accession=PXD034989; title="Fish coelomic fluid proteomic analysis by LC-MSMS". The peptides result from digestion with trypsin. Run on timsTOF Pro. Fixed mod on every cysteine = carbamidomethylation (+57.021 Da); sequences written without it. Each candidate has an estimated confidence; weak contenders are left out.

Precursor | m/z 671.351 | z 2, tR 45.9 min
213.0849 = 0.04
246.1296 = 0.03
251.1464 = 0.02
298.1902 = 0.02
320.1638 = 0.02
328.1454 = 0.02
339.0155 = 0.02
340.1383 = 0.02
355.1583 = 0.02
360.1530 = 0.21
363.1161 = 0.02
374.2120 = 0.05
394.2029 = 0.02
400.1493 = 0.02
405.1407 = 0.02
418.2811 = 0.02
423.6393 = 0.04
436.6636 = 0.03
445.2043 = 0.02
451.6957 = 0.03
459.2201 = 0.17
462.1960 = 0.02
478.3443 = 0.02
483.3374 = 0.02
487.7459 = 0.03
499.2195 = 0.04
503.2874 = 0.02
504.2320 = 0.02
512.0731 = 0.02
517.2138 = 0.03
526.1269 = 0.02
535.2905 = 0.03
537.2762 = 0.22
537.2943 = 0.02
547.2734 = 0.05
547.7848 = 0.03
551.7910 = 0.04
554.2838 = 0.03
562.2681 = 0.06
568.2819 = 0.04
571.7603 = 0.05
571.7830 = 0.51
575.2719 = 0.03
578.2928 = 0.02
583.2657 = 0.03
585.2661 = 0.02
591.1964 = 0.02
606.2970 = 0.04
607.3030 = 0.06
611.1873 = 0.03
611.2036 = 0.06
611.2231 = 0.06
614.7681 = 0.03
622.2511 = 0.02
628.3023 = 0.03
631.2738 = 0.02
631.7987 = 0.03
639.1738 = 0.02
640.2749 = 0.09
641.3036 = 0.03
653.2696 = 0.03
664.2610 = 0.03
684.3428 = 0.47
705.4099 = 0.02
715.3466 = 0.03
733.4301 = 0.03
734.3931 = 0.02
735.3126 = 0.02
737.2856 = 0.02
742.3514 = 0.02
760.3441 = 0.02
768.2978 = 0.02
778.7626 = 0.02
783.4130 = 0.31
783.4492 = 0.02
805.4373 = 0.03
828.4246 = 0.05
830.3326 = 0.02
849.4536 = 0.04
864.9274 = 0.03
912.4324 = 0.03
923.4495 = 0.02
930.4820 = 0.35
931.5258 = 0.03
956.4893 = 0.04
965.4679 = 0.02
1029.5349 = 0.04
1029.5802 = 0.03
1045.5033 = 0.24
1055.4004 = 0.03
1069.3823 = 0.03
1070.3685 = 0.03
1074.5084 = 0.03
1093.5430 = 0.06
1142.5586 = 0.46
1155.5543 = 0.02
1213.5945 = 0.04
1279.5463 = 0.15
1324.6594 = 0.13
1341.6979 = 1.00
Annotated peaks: 374.2120 y3 | 537.2762 y4 | 684.3428 y5 | 783.4130 y6 | 930.4820 y7 | 1045.5033 y8 | 1142.5586 y9 | 571.7830 y9++ | 1213.5945 y10 | 607.3030 y10++ | 394.2029 b4-H2O | 1341.6979 precursor | 360.1530 int PDF | 459.2201 int PDFV
Top candidate: KAPDFVFYAQR
Confidence in the match: very high
Modified residues: none; Calculated mass: 1340.6877 Da; Explained intensity: 60%; Cleavages seen: 8 of 10; Residues the ladder does not order: A9-R11